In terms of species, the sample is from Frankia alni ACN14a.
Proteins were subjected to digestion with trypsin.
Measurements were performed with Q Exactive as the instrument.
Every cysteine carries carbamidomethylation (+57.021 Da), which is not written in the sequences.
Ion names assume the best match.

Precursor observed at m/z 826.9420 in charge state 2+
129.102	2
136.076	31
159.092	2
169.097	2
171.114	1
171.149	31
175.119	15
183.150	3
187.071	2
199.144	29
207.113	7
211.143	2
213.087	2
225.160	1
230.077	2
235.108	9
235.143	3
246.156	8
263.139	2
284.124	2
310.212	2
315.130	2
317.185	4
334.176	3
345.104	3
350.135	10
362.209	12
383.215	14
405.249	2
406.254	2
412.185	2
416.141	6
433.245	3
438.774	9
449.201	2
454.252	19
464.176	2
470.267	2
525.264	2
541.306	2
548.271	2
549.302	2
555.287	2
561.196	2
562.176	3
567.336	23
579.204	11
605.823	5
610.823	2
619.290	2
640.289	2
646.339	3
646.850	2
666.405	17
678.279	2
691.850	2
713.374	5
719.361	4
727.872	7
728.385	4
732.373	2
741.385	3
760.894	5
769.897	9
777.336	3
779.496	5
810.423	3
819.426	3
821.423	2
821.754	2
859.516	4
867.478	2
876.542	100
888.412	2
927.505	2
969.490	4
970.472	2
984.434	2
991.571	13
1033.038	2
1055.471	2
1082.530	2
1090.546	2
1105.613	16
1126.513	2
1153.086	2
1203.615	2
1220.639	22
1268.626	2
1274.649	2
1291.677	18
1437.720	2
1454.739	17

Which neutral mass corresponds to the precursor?
1651.869 Da = 2 × (m/z − 1.00728).

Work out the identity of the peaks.
y1+ (175.119); y2+ (246.156); y3+ (383.215); y4+ (454.252); y5+ (567.336); y6+ (666.405); y7+ (779.496); y8+ (876.542); y8++ (438.774); y9+ (991.571); y10+ (1105.613); y11+ (1220.639); y11++ (610.823); y12+ (1291.677); y12++ (646.339); y13+ (1454.739); y13++ (727.872); b2+ (199.144); b3+ (362.209); b4+ (433.245); b5+ (548.271); b7+ (777.336); y8-NH3+ (859.516); y11-NH3+ (1203.615); y12-NH3+ (1274.649); y13-NH3+ (1437.720); y13-NH3++ (719.361); a2+ (171.149); a4+ (405.249); internal PI-CO (183.150); internal AD (187.071); internal YA-CO (207.113); internal PI (211.143); internal DP (213.087); internal DN (230.077); internal YA (235.108); internal VY-CO (235.143); internal VY (263.139); internal PIV (310.212); internal VYA (334.176); internal DND (345.104); internal YAD (350.135); internal ADND (416.141); internal VYAD (449.201); internal YADN (464.176); imm Y (136.076)

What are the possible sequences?
VVYADNDPIVLAHAR (0.99)

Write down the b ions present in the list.
b2, b3, b4, b5 and b7.

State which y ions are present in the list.
y1, y2, y3, y4, y5, y6, y7, y8, y9, y10, y11, y12 and y13.

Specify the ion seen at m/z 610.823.
The m/z 610.823 peak is y11++, meaning the last 11 residues (DNDPIVLAHAR), charge 2+.

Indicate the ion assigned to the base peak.
m/z: 876.542 | Ion: y8+ | Description: the last 8 residues (PIVLAHAR), charge 1+